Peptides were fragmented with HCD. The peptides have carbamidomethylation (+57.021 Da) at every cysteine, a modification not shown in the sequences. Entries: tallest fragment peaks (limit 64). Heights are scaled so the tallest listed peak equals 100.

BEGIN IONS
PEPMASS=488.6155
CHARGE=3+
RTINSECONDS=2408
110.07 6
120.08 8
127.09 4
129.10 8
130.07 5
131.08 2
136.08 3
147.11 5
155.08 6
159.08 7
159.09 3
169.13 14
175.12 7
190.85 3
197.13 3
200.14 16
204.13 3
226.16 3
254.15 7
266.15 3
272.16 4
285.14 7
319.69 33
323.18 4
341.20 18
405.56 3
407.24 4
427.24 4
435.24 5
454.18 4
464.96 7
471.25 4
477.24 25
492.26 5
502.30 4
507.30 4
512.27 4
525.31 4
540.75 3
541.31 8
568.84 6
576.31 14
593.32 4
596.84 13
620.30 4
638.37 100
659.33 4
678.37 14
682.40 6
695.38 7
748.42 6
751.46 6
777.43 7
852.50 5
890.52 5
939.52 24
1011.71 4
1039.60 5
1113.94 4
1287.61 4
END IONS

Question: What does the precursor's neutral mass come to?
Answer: First m/z − 1.00728, then × 3: 1462.825 Da.

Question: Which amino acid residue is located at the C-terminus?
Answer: Lysine [K].

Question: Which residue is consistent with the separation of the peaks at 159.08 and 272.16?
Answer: Between the peaks lies a gap of 113.08, matching leucine or isoleucine (L/I), for which the residue mass is 113.08.

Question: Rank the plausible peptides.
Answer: {"TGLGPVSTLPSLHGK": "very strong"}

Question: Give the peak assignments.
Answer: y1 147.11, y2 204.13, y3 341.20, y5 541.31, y6 638.37, y6(2+) 319.69, y7 751.46, y8 852.50, y9 939.52, y12(2+) 596.84, b2 159.08, b3 272.16, b6 525.31, y1-18 129.10, y3-18 323.18, b3-18 254.15, b6-18 507.30, b8-18 695.38, a2 131.08, int GP-28 127.09, int GP 155.08, int PV-28 169.13, int PV 197.13, int PSLH 435.24, int PSLHG 492.26, immonium H 110.07

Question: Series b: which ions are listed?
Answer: b2, b3 and b6.

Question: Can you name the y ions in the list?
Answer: y1, y2, y3, y5, y6, y7, y8, y9 and y12.

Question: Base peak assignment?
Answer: Ion y6 is the peak at m/z 638.37: the last 6 residues (PSLHGK), charge 1+.

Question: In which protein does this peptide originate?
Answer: tRNA (34-2'-O)-methyltransferase regulator WDR6 (WDR6, Q9NNW5), residues 555 to 569.